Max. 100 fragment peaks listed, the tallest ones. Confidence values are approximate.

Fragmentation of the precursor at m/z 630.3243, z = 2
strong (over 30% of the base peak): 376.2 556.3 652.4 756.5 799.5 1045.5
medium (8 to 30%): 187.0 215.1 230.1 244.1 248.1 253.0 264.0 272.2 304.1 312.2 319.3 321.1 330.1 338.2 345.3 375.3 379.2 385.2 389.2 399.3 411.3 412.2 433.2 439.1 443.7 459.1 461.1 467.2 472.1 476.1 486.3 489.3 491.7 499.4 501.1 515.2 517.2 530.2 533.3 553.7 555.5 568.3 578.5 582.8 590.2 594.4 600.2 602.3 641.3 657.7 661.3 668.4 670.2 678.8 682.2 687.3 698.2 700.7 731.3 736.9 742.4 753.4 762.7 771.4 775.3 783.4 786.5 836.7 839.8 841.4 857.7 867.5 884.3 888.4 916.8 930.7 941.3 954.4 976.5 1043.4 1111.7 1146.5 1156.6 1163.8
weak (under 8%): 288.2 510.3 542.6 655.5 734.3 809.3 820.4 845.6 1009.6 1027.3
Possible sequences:
- LTDMFYIGATK 99%
Modifications: none; Molecular formula: C58H90N12O17S; Bonds covered: 9 of 10; Stretches of unproven order: T10-K11
What each peak is: 187.0 is a2, 215.1 is b2, 230.1 is y2-18, 248.1 is y2, 312.2 is b3-18, 319.3 is y3, 330.1 is b3, 376.2 is y4, 433.2 is a4, 461.1 is b4, 489.3 is y5, 590.2 is b5-18, 652.4 is y6, 799.5 is y7, 884.3 is b7, 1027.3 is y9-18, 1045.5 is y9, 1146.5 is y10

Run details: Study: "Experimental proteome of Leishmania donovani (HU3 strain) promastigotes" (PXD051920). The sample was taken from Leishmania donovani. The sample: strain: HU3; material: promastigote cells; time: mid-logarithmic growth phase; medium: RPMI with 10% fetal bovine serum and hemin. The protein sample was treated with trypsin for digestion. Measurements were performed with LTQ Orbitrap Velos as the instrument. Fragment tolerance: 0.5 m/z.